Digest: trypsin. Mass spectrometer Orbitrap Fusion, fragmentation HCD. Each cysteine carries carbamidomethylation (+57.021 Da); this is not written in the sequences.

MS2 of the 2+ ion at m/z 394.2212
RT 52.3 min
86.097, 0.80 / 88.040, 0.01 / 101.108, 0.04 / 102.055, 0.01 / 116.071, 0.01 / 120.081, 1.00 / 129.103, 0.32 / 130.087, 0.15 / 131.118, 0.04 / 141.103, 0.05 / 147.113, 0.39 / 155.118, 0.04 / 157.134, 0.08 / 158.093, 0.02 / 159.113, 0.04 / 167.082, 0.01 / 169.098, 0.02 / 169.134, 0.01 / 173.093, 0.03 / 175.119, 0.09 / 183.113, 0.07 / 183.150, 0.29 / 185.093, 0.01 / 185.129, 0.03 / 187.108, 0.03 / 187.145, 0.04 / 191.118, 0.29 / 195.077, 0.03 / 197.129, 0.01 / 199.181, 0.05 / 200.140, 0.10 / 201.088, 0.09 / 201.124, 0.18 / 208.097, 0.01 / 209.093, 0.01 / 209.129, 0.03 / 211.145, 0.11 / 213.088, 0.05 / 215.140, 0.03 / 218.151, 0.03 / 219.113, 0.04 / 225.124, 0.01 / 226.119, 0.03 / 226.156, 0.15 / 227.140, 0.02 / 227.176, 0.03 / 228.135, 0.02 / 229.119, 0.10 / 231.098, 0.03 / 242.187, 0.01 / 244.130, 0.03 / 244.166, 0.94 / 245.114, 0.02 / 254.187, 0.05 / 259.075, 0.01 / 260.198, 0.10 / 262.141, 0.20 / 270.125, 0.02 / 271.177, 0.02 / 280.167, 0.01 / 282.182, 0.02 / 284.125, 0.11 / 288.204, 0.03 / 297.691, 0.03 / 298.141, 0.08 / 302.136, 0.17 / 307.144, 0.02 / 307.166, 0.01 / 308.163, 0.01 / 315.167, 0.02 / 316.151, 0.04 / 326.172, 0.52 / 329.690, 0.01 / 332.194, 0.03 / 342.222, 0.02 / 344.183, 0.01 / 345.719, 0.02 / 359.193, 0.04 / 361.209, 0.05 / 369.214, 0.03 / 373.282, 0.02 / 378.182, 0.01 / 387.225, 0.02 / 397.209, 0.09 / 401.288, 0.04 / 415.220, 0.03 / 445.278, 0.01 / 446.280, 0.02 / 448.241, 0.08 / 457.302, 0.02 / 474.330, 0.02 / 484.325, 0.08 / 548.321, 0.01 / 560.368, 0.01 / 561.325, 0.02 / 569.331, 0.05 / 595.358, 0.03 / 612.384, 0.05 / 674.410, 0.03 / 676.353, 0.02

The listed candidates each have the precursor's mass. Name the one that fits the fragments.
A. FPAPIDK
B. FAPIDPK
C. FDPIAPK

B, sequence FAPIDPK.

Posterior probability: 85%
Assignments:
| m/z | ion |
|---|---|
| 86.097 | imm. L/I |
| 88.040 | imm. D |
| 101.108 | imm. K |
| 120.081 | imm. F |
| 129.103 | y1-18 |
| 130.087 | y1-17 |
| 141.103 | int AP-28 |
| 147.113 | y1 |
| 169.098 | int AP |
| 183.150 | int PI-28 |
| 185.093 | int DP-28 |
| 191.118 | a2 |
| 201.124 | int ID-28 |
| 211.145 | int PI |
| 213.088 | int DP |
| 219.113 | b2 |
| 226.156 | y2-18 |
| 227.140 | y2-17 |
| 229.119 | int ID |
| 244.166 | y2 |
| 282.182 | int API |
| 326.172 | int PID |
| 359.193 | y3 |
| 397.209 | int APID |
| 569.331 | y5 |